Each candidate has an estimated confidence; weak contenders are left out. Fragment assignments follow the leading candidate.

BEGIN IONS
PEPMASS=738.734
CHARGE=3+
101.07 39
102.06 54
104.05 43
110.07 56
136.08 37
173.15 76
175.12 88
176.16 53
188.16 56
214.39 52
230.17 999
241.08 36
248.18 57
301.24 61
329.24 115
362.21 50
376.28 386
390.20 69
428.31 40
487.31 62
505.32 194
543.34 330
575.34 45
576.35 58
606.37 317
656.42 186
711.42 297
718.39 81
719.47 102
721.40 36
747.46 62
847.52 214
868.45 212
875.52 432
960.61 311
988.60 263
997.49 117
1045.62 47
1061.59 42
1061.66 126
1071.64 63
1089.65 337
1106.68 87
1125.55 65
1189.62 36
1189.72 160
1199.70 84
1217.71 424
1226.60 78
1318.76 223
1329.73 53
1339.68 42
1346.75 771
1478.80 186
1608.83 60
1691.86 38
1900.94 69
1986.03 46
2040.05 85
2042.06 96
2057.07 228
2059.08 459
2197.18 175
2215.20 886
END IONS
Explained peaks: intact tag = 230.17 | b7 = 1346.75 | b3 = 875.52 | b6 = 1217.71 | y1 = 376.28 | b5 = 1089.65 | y3 = 606.37 | a4 = 960.61 | b4 = 988.60 | a7 = 1318.76 | a3 = 847.52 | y5 = 868.45 | y2 = 505.32 | a6 = 1189.72 | a5 = 1061.66 | y6 = 997.49 | a2 = 719.47 | b6-18 = 1199.70 | y8 = 1226.60 | b1 = 390.20 | y7 = 1125.55 | b5-18 = 1071.64 | b2 = 747.46 | y2-18 = 487.31 | b9 = 1608.83 | imm. E = 102.06 | b7-17 = 1329.73 | a1 = 362.21 | imm. M = 104.05 | y9 = 1339.68 | imm. Q = 101.07 | b10-18 = 1691.86
Suggested sequence: (tmt)-C(cam)K(tmt)QLTQEMMTEK(tmt)
Conf.: 0.99
Alternative assignments: none
Calculated monoisotopic mass: 2213.1827 Da
Intensity explained: 61%
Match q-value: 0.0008
From protein: Kinectin (KTN1, Q86UP2)
Protein positions: 355-366
Protein's organism: Homo sapiens
Neutral mass: 2213.180 Da
Stretches of unproven order: none

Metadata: The sample was sourced from Homo sapiens. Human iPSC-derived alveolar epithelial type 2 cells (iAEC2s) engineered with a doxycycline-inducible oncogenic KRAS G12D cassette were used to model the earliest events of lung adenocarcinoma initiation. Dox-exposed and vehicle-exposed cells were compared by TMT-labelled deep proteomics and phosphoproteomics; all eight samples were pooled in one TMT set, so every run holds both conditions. Experimental condition: strain: iPSC line with NKX2-1 GFP and SFTPC tdTomato reporters; material: iPSC-derived alveolar epithelial type 2 cells; genotype: doxycycline-inducible KRAS G12D in AAVS1; extract: whole proteome; tmt mix: doxycycline vs vehicle. Proteins were subjected to digestion with trypsin. Acquisition instrument: Q Exactive HF-X. Where isotope peaks gave a fragment's charge, it was converted to its singly charged m/z.